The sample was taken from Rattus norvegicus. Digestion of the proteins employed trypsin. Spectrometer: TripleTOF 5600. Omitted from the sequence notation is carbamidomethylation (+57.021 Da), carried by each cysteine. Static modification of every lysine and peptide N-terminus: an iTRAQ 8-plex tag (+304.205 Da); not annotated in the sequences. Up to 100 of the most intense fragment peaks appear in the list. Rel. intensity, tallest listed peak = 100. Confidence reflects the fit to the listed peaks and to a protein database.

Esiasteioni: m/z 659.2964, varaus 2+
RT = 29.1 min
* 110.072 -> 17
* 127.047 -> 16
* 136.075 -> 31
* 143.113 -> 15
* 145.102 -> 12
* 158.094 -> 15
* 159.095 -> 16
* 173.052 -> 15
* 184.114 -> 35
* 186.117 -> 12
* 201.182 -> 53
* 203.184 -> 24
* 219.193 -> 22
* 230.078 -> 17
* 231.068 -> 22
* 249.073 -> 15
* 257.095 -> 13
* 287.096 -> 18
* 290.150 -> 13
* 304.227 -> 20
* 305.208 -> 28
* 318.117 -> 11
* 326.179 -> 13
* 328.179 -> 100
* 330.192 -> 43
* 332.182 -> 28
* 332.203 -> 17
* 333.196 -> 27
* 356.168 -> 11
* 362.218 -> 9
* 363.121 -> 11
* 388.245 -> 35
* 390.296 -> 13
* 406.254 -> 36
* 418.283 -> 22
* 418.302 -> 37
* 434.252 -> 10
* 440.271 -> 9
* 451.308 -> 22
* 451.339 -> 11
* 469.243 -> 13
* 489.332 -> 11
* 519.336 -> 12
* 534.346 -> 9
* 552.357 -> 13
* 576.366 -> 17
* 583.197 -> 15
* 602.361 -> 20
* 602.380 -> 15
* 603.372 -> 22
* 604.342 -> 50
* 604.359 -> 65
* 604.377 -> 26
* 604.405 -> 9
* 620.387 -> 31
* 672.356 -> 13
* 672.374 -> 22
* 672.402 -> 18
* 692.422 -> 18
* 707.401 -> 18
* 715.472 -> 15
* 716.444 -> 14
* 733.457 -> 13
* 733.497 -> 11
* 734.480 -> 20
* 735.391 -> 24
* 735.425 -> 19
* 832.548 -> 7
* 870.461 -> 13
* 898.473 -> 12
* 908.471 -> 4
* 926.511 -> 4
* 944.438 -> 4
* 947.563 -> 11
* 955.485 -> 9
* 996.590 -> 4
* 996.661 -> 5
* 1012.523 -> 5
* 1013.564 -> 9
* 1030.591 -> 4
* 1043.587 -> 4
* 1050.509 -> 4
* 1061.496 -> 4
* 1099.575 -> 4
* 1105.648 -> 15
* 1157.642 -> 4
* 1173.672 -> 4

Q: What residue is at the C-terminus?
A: D = aspartate.

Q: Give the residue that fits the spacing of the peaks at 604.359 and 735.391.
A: The separation is 131.032, consistent with methionine (M) at residue mass 131.040.

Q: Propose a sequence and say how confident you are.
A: LADMYGGGDD [99%]

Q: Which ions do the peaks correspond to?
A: [(136.075, "immonium Y"), (249.073, "y2"), (363.121, "y4"), (390.296, "a1"), (418.302, "b1"), (489.332, "b2"), (576.366, "a3"), (583.197, "y6"), (604.359, "b3"), (735.391, "b4"), (898.473, "b5"), (955.485, "b6"), (1012.523, "b7")]